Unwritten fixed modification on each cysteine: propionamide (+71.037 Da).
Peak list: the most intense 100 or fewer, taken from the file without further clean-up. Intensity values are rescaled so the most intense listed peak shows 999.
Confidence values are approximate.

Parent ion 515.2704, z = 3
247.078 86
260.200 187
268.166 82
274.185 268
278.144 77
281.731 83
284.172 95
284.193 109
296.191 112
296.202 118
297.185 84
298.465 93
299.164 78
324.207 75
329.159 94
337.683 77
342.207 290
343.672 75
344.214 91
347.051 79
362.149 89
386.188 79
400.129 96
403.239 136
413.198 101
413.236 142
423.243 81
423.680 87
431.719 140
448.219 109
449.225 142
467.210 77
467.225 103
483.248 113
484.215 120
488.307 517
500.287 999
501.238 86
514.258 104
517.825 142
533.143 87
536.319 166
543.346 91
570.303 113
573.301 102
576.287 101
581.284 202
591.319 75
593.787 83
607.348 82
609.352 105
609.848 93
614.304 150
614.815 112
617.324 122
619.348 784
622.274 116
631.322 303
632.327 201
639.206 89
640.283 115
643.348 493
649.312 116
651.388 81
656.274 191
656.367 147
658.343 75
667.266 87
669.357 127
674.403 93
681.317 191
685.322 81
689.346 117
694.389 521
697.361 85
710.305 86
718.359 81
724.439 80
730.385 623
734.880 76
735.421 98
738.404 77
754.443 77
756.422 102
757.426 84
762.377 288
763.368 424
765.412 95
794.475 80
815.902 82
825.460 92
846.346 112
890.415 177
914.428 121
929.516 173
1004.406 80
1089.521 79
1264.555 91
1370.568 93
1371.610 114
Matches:
* LDLIAQQMMPEVR (99%)
Modified residues: none | Bond coverage: 8 of 12 | Protein's organism: Homo sapiens | Neutral mass: 1542.789 Da | Order taken from the database: L1-D2, A5-Q6, P10-E11, V12-R13
Marked peaks: 500.287: y4, 631.322: y5, 342.207: b3, 762.377: y6, 274.185: y2, 632.327: y5 iso1, 890.415: y7, 614.304: y5-NH3, 413.236: int(DLIA), 483.248: y4-NH3, 765.412: b7-NH3, 501.238: y8-NH3(2+), 1089.521: y9, 658.343: y11(2+)

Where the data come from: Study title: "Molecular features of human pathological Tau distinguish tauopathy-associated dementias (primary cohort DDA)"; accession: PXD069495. In terms of species, the sample is from Homo sapiens. The sample: material: cerebral cortex; clinical group: Alzheimer disease; extract: sarkosyl-insoluble fraction. Proteins were digested with trypsin. The peptides were measured on timsTOF Pro.